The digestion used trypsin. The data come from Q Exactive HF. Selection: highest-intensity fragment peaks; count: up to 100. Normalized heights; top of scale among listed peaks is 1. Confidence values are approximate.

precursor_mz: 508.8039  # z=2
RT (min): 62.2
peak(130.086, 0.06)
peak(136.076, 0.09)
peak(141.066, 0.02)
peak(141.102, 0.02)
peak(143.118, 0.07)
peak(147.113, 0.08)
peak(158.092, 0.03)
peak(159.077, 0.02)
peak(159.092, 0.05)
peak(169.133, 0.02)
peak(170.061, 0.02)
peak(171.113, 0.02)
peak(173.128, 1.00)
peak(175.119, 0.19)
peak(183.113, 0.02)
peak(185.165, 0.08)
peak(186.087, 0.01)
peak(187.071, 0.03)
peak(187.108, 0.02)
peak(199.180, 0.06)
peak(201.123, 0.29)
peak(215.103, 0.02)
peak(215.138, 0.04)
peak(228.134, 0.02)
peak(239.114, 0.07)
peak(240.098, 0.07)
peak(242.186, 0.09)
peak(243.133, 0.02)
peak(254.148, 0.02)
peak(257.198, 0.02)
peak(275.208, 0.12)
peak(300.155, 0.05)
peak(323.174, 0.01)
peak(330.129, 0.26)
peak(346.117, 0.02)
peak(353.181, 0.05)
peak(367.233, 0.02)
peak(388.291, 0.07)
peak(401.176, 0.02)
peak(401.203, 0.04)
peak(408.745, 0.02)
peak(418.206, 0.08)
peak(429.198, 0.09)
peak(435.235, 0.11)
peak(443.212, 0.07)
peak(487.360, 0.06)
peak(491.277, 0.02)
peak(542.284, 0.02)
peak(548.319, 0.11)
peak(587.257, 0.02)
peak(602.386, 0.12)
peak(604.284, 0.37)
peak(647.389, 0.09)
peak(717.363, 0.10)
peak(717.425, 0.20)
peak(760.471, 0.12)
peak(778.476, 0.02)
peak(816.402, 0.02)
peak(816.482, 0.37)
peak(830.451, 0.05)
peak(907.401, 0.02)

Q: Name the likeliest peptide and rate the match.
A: SLVDDVLKK
Confidence: 99%

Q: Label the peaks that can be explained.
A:
y1	147.113
y2	275.208
y3	388.291
y4	487.360
y5	602.386
y7	816.482
y7^2	408.745
b2	201.123
y1-17	130.086
y2-18	257.198
b2-18	183.113
a2	173.128
int. VD-28	187.108
int. VD	215.103
int. LK	242.186
int. VDD	330.129
int. VDDV	429.198
int. LVDD	443.212

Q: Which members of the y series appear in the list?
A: y1, y2, y3, y4, y5 and y7.

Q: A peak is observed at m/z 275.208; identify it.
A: m/z 275.208 is due to y2, that is, the last 2 residues (KK), charge 1+.

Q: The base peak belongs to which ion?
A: The ion a2 accounts for m/z 173.128: the first 2 residues (SL), charge 1+, minus CO.

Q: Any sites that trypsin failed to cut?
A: Total missed: 1 (after K8).